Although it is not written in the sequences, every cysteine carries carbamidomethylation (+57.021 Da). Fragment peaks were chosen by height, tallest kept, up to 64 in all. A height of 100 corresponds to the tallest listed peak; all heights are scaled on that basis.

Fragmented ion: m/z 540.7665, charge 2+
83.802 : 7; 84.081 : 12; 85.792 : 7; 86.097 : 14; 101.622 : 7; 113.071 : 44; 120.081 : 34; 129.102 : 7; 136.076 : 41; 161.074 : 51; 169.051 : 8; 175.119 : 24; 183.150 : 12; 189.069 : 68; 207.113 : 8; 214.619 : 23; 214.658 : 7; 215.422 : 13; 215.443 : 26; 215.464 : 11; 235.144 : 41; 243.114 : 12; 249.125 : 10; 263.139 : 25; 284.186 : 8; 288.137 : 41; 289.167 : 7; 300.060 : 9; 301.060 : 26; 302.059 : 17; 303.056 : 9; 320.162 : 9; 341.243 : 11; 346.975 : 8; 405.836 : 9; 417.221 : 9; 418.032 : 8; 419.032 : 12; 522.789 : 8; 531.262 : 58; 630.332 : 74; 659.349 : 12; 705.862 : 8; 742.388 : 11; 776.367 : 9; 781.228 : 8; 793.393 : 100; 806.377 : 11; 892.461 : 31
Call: GMVYVNQNR - 0.99
Modifications: none
Molecular formula: C45H73N15O14S
Mass error: +0.2 ppm
Backbone bonds with an ion: 6 of 8
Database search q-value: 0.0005
Taxon: Saccharomyces cerevisiae
Order taken from the database: G1-M2, Q7-N8
Peak assignments:
83.802 : 7 <unassigned>; 84.081 : 12 <unassigned>; 85.792 : 7 <unassigned>; 86.097 : 14 <unassigned>; 101.622 : 7 <unassigned>; 113.071 : 44 <unassigned>; 120.081 : 34 <unassigned>; 129.102 : 7 <unassigned>; 136.076 : 41 <imm. Y>; 161.074 : 51 <a2>; 169.051 : 8 <unassigned>; 175.119 : 24 <y1>; 183.150 : 12 <unassigned>; 189.069 : 68 <b2>; 207.113 : 8 <unassigned>; 214.619 : 23 <unassigned>; 214.658 : 7 <unassigned>; 215.422 : 13 <unassigned>; 215.443 : 26 <unassigned>; 215.464 : 11 <unassigned>; 235.144 : 41 <VY-CO internal>; 243.114 : 12 <unassigned>; 249.125 : 10 <unassigned>; 263.139 : 25 <VY internal>; 284.186 : 8 <unassigned>; 288.137 : 41 <b3>; 289.167 : 7 <unassigned>; 300.060 : 9 <unassigned>; 301.060 : 26 <unassigned>; 302.059 : 17 <unassigned>; 303.056 : 9 <unassigned>; 320.162 : 9 <unassigned>; 341.243 : 11 <unassigned>; 346.975 : 8 <unassigned>; 405.836 : 9 <unassigned>; 417.221 : 9 <y3>; 418.032 : 8 <unassigned>; 419.032 : 12 <unassigned>; 522.789 : 8 <unassigned>; 531.262 : 58 <y4>; 630.332 : 74 <y5>; 659.349 : 12 <unassigned>; 705.862 : 8 <unassigned>; 742.388 : 11 <unassigned>; 776.367 : 9 <y6-NH3>; 781.228 : 8 <unassigned>; 793.393 : 100 <y6>; 806.377 : 11 <unassigned>; 892.461 : 31 <y7>

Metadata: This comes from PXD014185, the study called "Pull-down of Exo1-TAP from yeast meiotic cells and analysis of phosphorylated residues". Sample organism: Saccharomyces cerevisiae. Study of how the Cdc5 kinase phosphorylates the nuclease Exo1 during meiotic recombination in budding yeast. TAP-tagged Exo1 was pulled down from synchronous ndt80-deleted meiotic cells after induction of CDC5, and the gel band was analysed to map phosphorylated residues. Conditions of this sample: strain: VBD2070; material: meiotic cells; genotype: ndt80 deletion, Exo1-TAP, inducible CDC5; treatment: CDC5 induction; time: 8 h 15 min in meiosis (1 h 15 min after CDC5 induction); medium: sporulation medium; extract: Exo1-TAP pull-down, excised gel band. Proteins were digested with trypsin. MS/MS on Q Exactive HF-X, fragmentation by HCD.